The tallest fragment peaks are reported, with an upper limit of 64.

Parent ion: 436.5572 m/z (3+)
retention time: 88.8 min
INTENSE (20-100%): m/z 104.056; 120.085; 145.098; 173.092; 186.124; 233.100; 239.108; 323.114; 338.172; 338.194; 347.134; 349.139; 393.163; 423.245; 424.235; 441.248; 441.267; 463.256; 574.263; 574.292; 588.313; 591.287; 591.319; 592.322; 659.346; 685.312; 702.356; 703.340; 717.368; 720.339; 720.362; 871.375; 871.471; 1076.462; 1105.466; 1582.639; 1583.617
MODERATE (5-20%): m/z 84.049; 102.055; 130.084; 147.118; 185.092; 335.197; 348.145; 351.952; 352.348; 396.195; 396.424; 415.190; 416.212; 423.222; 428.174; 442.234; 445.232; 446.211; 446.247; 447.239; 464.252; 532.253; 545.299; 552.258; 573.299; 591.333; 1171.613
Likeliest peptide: [+57.0215]-KAPSFEQQSTK
Chance of being right: 60%
Lower-ranked matches: K[+57.0215]APSFEQQSTK, probability 30%
Protein match: ATP synthase subunit beta (atpD, P55988)
Taxon: Helicobacter pylori
Neutral mass: 1306.650 Da
Marked peaks under the best match: 588.313 = b5+; 720.362 = y6+; 120.085 = imm. F; 574.292 = y5-NH3+; 717.368 = b6+; 441.248 = b4+; 702.356 = y6-H2O+; 463.256 = y4+; 186.124 = b1+; 591.319 = y5+; 423.245 = b4-H2O+; 703.340 = y6-NH3+; 335.197 = y3+; 573.299 = y5-H2O+; 423.222 = b7++; 102.055 = imm. E; 130.084 = y1-NH3+

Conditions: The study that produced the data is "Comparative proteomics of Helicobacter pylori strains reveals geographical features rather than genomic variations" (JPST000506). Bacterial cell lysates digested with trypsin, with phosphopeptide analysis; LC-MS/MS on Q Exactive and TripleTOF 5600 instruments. Sample details: organism: Helicobacter pylori. enzyme=trypsin.